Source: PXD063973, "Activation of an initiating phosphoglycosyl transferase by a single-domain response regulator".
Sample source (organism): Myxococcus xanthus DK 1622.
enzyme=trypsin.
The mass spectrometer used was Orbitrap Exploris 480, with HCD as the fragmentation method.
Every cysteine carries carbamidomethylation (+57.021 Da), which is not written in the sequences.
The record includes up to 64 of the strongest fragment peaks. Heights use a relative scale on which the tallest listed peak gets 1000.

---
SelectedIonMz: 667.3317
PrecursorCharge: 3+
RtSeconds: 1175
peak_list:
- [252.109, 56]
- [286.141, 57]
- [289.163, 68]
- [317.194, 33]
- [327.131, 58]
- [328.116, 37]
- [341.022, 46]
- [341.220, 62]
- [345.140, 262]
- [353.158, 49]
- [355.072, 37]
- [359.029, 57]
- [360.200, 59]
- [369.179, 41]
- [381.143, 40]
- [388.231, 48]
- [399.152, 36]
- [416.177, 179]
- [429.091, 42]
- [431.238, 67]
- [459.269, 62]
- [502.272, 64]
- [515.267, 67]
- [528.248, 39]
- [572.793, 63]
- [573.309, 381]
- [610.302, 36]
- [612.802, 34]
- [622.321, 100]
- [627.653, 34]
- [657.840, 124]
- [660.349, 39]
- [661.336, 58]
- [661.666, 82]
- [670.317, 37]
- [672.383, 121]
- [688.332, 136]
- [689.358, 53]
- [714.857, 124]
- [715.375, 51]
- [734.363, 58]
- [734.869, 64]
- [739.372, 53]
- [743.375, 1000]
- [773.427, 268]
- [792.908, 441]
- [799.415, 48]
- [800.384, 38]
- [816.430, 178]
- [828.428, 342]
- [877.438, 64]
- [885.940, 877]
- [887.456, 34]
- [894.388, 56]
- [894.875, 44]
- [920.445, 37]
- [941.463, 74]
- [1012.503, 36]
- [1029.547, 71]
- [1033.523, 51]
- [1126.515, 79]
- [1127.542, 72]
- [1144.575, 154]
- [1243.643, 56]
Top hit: TQDAVGNAVDNVKDAAAAGGR [99%]
Elemental formula: C80H134N28O32 | Monoisotopic mass: 1998.9719 Da | Precursor error: +0.7 ppm | Matched intensity: 77% | Bonds covered: 16 of 20 | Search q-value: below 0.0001 | Protein match: DUF676 domain-containing protein (MXAN_2037, Q1DAQ6) | Protein positions: 25-45 | Taxon: Myxococcus xanthus | Observed mass: 1998.973 Da
Peak identities: 286.141 -> internal-DAV, 289.163 -> y3, 327.131 -> b3-H2O, 328.116 -> b3-NH3, 345.140 -> b3, 360.200 -> y4, 399.152 -> b4-NH3, 416.177 -> b4, 431.238 -> y5, 502.272 -> y6, 515.267 -> y11²⁺, 572.793 -> y12²⁺, 573.309 -> y7, 622.321 -> y13²⁺, 657.840 -> y14²⁺, 661.336 -> precursor-H2O³⁺, 661.666 -> precursor-NH3³⁺, 670.317 -> y8-H2O, 688.332 -> y8, 714.857 -> y15²⁺, 734.363 -> y16-H2O²⁺, 734.869 -> y16-NH3²⁺, 743.375 -> y16²⁺, 792.908 -> y17²⁺, 799.415 -> y9-NH3, 816.430 -> y9, 828.428 -> y18²⁺, 877.438 -> y19-NH3²⁺, 885.940 -> y19²⁺, 941.463 -> y20-NH3²⁺, 1012.503 -> y11-NH3, 1029.547 -> y11, 1127.542 -> y12-NH3, 1144.575 -> y12, 1243.643 -> y13